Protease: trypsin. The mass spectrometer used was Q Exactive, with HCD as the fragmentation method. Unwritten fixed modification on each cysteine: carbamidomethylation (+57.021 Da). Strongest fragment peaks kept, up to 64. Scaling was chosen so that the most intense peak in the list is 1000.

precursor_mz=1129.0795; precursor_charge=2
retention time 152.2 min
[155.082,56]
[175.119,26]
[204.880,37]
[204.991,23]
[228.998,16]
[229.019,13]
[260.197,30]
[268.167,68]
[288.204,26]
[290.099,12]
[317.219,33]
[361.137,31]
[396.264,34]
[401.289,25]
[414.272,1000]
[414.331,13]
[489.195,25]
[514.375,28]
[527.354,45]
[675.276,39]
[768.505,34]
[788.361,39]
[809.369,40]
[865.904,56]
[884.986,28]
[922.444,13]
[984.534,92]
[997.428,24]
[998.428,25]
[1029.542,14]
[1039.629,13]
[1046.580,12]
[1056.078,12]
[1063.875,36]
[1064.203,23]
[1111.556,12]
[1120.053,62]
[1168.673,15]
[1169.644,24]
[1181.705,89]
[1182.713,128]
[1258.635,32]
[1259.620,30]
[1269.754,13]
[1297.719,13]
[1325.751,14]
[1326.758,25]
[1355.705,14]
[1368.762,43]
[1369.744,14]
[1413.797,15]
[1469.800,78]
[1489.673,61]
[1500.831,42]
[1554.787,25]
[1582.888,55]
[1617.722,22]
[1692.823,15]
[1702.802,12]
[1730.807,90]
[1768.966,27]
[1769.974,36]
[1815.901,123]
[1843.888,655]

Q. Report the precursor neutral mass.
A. (m/z − 1.00728) × 2 = 2256.144 Da.

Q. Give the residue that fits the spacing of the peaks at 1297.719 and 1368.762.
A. Between the peaks lies a gap of 71.043, matching alanine (A), for which the residue mass is 71.037.

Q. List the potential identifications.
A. SSDAQWLTAEERDQLIPGLK (99%)

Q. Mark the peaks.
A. 155.082 is internal PG, 260.197 is y2, 268.167 is internal IPG, 290.099 is b3, 317.219 is y3, 361.137 is b4, 396.264 is y4-H2O, 414.272 is y4, 489.195 is b5, 527.354 is y5, 675.276 is b6, 768.505 is y7, 788.361 is b7, 809.369 is b14^2, 865.904 is b15^2, 884.986 is y15^2, 922.444 is b16^2, 984.534 is y17^2, 1039.629 is y9, 1168.673 is y10, 1297.719 is y11, 1368.762 is y12, 1469.800 is y13, 1489.673 is b13, 1582.888 is y14, 1617.722 is b14, 1702.802 is a15, 1730.807 is b15, 1768.966 is y15, 1769.974 is y15 13C, 1815.901 is a16, 1843.888 is b16